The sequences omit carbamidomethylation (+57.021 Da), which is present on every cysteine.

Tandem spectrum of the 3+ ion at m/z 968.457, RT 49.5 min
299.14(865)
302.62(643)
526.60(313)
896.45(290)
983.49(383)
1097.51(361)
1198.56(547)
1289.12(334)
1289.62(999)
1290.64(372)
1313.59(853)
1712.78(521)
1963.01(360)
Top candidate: YYGGWADKIHGQTIDTNSETLNYTR
Probability correct: 90%
PTMs: none | Elemental formula: C128H187N35O43 | Calculated monoisotopic mass: 2902.3522 Da | Explained intensity: 75% | From protein: Aldehyde dehydrogenase (ASPBRDRAFT_194438, A0A1L9UPC5) | Position in protein: 128-152 | Measured neutral mass: 2902.349 Da
Fragment assignments: 1289.62: y(23)++ M+1 | 299.14: a(2) | 1313.59: y(11) | 1198.56: y(10) | 1712.78: y(15) | 983.49: y(8) | 1097.51: y(9) | 1289.12: y(23)++ | 896.45: y(7)

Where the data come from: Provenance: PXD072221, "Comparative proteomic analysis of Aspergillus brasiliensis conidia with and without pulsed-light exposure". The sample was taken from Aspergillus brasiliensis CBS 101740. Recorded for this sample: strain: CBS 101740; material: conidia; treatment: pulsed light; dose: 1.24 J/cm2. Protein cleavage by trypsin. Mass spectrometer used: Q Exactive HF.